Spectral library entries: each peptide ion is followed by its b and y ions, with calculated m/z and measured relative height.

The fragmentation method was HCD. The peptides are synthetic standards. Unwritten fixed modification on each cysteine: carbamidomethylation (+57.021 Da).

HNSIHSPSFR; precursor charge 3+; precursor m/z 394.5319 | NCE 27
175.119=0.10 [y1]
252.109=0.16 [b2]
253.640=0.25 [y4^2]
295.146=0.70 [b5^2]
297.156=0.08 [y5^2]
322.187=0.03 [y2]
338.662=0.31 [b6^2]
339.141=0.10 [b3]
365.685=0.11 [y6^2]
387.188=0.01 [b7^2]
409.219=0.18 [y3]
430.704=0.02 [b8^2]
452.225=0.50 [b4]
465.743=0.02 [y8^2]
504.238=0.01 [b9^2]
506.272=1.00 [y4]
522.765=0.08 [y9^2]
589.284=0.06 [b5]
593.304=0.50 [y5]
676.316=0.01 [b6]
730.363=0.07 [y6]
843.447=0.01 [y7]

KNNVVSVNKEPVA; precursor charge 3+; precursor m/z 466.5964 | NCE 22
189.123=0.03 [y2]
228.632=0.04 [b4^2]
243.145=0.04 [b2]
278.166=0.14 [b5^2]
286.176=0.09 [y3]
321.682=0.10 [b6^2]
329.182=0.02 [y6^2]
357.188=0.07 [b3]
371.216=0.01 [b7^2]
378.716=0.06 [y7^2]
415.219=0.03 [y4]
456.257=0.71 [b4]
471.766=0.01 [y9^2]
492.285=0.02 [b9^2]
543.314=0.08 [y5]
555.325=0.27 [b5]
556.807=1.00 [b10^2]
605.333=0.90 [b11^2]
642.357=0.25 [b6]
654.867=0.68 [b12^2]
657.357=0.41 [y6]
741.425=0.08 [b7]
756.425=0.08 [y7]
843.457=0.33 [y8]
855.468=0.02 [b8]
942.525=0.01 [y9]
983.563=0.01 [b9]

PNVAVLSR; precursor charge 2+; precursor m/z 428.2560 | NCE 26
175.119=0.05 [y1]
212.103=0.87 [b2]
262.151=0.08 [y2]
311.171=0.31 [b3]
322.708=0.01 [y6^2]
375.235=0.30 [y3]
379.730=0.01 [y7^2]
382.208=0.11 [b4]
474.303=0.56 [y4]
481.277=0.03 [b5]
545.341=1.00 [y5]
594.361=0.01 [b6]
644.409=0.77 [y6]
681.393=0.01 [b7]
758.452=0.68 [y7]

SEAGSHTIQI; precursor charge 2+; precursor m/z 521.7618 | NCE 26
132.102=0.27 [y1]
217.082=1.00 [b2]
260.160=0.23 [y2]
288.119=0.14 [b3]
335.643=0.03 [b7^2]
373.245=0.01 [y3]
392.185=0.05 [b8^2]
413.725=0.05 [y8^2]
456.215=0.24 [b9^2]
478.246=0.02 [y9^2]
569.231=0.04 [b6]
611.351=0.03 [y5]
670.279=0.15 [b7]
698.383=0.03 [y6]
755.405=0.24 [y7]
783.363=0.52 [b8]
826.442=0.81 [y8]
911.422=0.52 [b9]
955.484=0.01 [y9]

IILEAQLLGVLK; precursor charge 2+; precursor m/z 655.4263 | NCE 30
147.113=0.14 [y1]
227.175=0.68 [b2]
260.197=0.07 [y2]
340.259=0.06 [b3]
416.287=0.18 [y4]
529.371=0.08 [y5]
642.455=0.14 [y6]
770.513=0.15 [y7]
841.551=0.56 [y8]
970.593=0.45 [y9]
1083.677=1.00 [y10]

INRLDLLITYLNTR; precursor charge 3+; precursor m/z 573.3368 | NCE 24
175.119=0.01 [y1]
228.134=0.01 [b2]
249.163=0.01 [b4^2]
252.150=0.01 [y4^2]
276.167=0.02 [y2]
306.677=0.01 [b5^2]
333.682=0.07 [y5^2]
363.219=0.07 [b6^2]
384.206=0.17 [y6^2]
384.235=0.01 [b3]
390.210=0.24 [y3]
419.761=0.18 [b7^2]
440.748=0.09 [y7^2]
476.303=0.09 [b8^2]
497.290=0.01 [y8^2]
497.319=0.02 [b4]
503.294=0.54 [y4]
526.827=0.15 [b9^2]
608.358=0.02 [b10^2]
612.346=0.09 [b5]
664.900=0.01 [b11^2]
666.357=0.59 [y5]
721.922=0.01 [b12^2]
725.430=0.41 [b6]
745.938=0.01 [y12^2]
767.405=1.00 [y6]
772.446=0.01 [b13^2]
802.960=0.01 [y13^2]
838.515=0.84 [b7]
880.489=0.23 [y7]
951.599=0.22 [b8]
993.573=0.01 [y8]
1052.646=0.06 [b9]
1215.710=0.02 [b10]

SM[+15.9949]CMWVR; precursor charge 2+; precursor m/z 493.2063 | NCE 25
175.119=0.14 [y1]
235.075=0.26 [b2]
274.187=0.11 [y2]
376.173=0.04 [y5^2]
395.105=0.10 [b3]
449.690=0.14 [y6^2]
460.267=0.22 [y3]
526.146=0.03 [b4]
591.307=0.21 [y4]
712.225=0.02 [b5]
751.338=1.00 [y5]
811.294=0.01 [b6]
898.373=0.01 [y6]

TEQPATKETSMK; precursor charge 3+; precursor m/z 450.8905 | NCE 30
147.113=0.23 [y1]
231.098=0.38 [b2]
278.153=0.08 [y2]
359.156=0.06 [b3]
362.189=0.01 [y6^2]
365.185=0.06 [y3]
412.713=0.05 [y7^2]
448.231=0.13 [y8^2]
456.209=0.01 [b4]
466.233=0.16 [y4]
496.758=1.00 [y9^2]
560.787=0.04 [y10^2]
595.276=0.19 [y5]
625.308=0.09 [y11^2]
723.371=0.14 [y6]
824.418=0.19 [y7]
895.455=0.17 [y8]
992.508=0.30 [y9]